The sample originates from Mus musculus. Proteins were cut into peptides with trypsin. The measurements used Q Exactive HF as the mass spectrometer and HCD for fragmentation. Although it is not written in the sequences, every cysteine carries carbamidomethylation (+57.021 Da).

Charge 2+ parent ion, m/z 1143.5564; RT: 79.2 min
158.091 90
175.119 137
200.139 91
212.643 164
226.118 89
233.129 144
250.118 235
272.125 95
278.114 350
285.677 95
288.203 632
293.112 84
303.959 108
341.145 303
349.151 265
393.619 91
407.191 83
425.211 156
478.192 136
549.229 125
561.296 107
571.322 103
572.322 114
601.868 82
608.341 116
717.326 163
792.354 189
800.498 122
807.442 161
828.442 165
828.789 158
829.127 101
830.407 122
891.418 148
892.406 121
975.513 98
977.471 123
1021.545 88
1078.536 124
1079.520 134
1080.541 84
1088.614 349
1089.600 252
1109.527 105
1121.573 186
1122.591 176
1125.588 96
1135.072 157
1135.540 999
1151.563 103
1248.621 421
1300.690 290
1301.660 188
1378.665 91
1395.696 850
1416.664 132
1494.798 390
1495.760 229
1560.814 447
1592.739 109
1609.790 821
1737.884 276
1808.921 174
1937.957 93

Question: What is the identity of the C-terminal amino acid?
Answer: R, that is, arginine.

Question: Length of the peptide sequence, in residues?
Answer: Residue count: 19.

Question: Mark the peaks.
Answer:
175.119	y1+
425.211	y3+
717.326	y5+
830.407	y6+
977.471	y7+
1135.540	y9+
1248.621	y10+
1395.696	y11+
1609.790	y13+
1737.884	y14+
1808.921	y15+
1937.957	y16+
278.114	b2+
349.151	b3+
478.192	b4+
549.229	b5+
792.354	b7+
891.418	b8+
1151.563	b10+
158.091	y1-NH3+
1378.665	y11-NH3+
1592.739	y13-NH3+
250.118	a2+
200.139	int. AK
272.125	int. AEA
293.112	int. YE

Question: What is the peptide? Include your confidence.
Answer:
- NYAEAKDVFLGTFLYEYSR | 99%